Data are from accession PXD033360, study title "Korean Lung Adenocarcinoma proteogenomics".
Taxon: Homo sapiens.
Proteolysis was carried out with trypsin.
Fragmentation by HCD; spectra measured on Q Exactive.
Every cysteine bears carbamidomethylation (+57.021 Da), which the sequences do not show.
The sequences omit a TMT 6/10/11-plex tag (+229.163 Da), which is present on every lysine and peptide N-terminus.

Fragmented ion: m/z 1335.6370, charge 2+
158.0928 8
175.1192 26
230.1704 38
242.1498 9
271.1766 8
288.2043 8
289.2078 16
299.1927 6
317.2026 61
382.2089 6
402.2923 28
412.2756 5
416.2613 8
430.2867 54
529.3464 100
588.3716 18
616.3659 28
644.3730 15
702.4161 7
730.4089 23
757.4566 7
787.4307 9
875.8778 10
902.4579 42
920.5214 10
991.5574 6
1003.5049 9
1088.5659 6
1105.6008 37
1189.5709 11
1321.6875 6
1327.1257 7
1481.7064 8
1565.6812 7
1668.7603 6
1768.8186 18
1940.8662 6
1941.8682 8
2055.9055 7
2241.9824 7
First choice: SLWNGDTGECTDNAYIDIQLR (99%)
Share of listed intensity explained: 94% | Bonds covered: 18 of 20 | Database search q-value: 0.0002 | Protein match: Kininogen-1 (KNG1, P01042) | Taxon: Homo sapiens | Observed mass: 2669.259 Da
Peak assignments: 529.35 (y4) | 317.20 (b1) | 430.29 (b2) | 902.46 (b6) | 230.17 (cleaved tag) | 1105.60 (y9) | 616.37 (b3) | 402.29 (a2) | 175.12 (y1) | 730.41 (b4) | 588.37 (a3) | 1768.82 (y15) | 289.21 (a1) | 644.37 (y5) | 1189.57 (b9) | 920.52 (y7) | 1003.50 (b7) | 787.43 (b5) | 242.15 (int. IQ) | 416.26 (y3) | 288.20 (y2) | 271.18 (y2-NH3) | 158.09 (y1-NH3) | 1941.87 (y17 M+1) | 1481.71 (y12) | 702.42 (a4) | 757.46 (y6) | 1327.13 (p-NH3(2+)) | 1565.68 (b12) | 1088.57 (y9-NH3) | 1940.87 (y17) | 991.56 (y8) | 1321.69 (y11) | 412.28 (b2-H2O)